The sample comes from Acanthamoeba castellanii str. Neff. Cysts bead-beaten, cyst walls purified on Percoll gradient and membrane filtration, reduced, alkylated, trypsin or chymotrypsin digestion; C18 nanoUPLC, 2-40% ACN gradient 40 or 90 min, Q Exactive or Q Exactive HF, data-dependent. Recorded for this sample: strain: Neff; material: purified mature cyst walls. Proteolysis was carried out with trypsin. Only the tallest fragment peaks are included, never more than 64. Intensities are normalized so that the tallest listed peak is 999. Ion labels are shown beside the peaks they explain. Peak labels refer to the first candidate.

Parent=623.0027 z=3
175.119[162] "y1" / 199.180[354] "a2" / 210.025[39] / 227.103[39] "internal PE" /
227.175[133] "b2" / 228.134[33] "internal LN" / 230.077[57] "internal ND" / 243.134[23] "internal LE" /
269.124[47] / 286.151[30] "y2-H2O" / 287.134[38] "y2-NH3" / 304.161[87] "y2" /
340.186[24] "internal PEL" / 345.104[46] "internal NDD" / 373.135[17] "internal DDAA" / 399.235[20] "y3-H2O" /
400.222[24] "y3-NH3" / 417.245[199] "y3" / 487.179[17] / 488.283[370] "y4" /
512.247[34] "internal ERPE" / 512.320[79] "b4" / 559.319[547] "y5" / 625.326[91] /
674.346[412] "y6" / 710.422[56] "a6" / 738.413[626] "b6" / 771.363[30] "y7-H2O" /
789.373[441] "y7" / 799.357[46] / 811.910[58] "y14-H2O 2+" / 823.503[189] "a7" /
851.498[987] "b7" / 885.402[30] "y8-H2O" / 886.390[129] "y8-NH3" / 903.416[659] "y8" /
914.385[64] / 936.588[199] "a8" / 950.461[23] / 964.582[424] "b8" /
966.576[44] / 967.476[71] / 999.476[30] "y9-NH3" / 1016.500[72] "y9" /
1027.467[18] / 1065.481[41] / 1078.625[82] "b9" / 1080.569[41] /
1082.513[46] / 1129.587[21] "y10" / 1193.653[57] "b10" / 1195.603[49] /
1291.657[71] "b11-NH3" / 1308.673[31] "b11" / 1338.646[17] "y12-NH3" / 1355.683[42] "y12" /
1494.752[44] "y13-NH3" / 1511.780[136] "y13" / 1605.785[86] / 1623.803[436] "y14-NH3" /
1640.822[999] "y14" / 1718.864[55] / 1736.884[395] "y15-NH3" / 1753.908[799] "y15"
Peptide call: ILERPELLNDDAAIER 75%